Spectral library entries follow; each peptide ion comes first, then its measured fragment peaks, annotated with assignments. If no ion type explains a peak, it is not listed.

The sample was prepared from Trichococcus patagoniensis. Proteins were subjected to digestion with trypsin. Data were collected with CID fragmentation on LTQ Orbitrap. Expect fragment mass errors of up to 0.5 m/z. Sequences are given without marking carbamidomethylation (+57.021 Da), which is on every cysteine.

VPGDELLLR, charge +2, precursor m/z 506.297
254.1 2 = b3+ | 401.1 7 = y3+ | 456.7 100 = y8++ | 480.2 4 = b5-H2O+
611.6 12 = b6+ | 706.4 6 = b7-H2O+ | 815.5 21 = y7+
Match confidence: firm

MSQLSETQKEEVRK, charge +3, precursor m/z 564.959
329.2 3 = b3-H2O+ | 402.3 3 = y3+ | 521.3 10 = y13+++ | 617.4 71 = y10++
673.8 75 = y11++ | 729.3 27 = y12-H2O++ or y12-NH3++ | 738.0 73 = y12++ | 777.3 4 = b7+
781.2 100 = y13++
Match confidence: firm

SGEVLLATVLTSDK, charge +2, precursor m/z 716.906
273.8 5 = b3+ | 349.0 22 = y3+ | 450.2 24 = y4+ | 563.2 61 = y5+
599.1 83 = b6+ | 662.3 12 = y6+ | 670.0 100 = b7+ | 673.6 60 = y13++
707.8 18 = parent-H2O++ | 763.4 22 = y7+ | 930.3 40 = y9-NH3+ | 947.5 21 = y9+
965.3 30 = b10-H2O+ | 983.4 96 = b10+ | 1060.3 14 = y10+ | 1084.4 30 = b11+
Match confidence: good

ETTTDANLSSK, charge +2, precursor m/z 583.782
321.2 29 = y3+ | 434.1 13 = y4+ | 531.2 22 = y5-NH3+ or b5-NH3+ | 548.0 54 = b5+ or y5+
619.3 29 = b6+ or y6+ | 734.4 100 = y7+
Match confidence: firm